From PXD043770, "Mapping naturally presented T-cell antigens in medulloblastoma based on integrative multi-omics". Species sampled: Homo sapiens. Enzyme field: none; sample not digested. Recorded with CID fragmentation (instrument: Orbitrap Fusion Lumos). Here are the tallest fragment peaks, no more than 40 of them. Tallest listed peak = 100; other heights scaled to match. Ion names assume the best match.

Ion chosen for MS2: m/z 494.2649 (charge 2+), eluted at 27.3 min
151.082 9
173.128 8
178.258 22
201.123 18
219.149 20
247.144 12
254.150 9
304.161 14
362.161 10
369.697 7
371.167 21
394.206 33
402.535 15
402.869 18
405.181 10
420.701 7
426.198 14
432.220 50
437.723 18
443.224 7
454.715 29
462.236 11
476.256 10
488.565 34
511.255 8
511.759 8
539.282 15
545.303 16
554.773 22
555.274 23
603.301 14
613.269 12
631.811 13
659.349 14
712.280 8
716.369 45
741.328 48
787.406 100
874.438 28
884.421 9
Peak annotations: 304.161 -> y2, 432.220 -> y3, 545.303 -> y4, 659.349 -> y5, 716.369 -> y6, 787.406 -> y7, 394.206 -> y7 2+, 874.438 -> y8, 437.723 -> y8 2+, 201.123 -> b2, 443.224 -> b5, 254.150 -> b3-H2O, 426.198 -> b5-NH3, 539.282 -> b6-NH3, 173.128 -> a2
Candidate: ISAGNIQER
Match confidence: 0.99
Modifications: none
Error: +0.7 ppm
Explained intensity: 49%
Source protein: Phosphatidylinositol 3,4,5-trisphosphate-dependent Rac exchanger 1 protein (PREX1, Q8TCU6)
Location: 281-289
Organism: Homo sapiens
Observed mass: 986.515 Da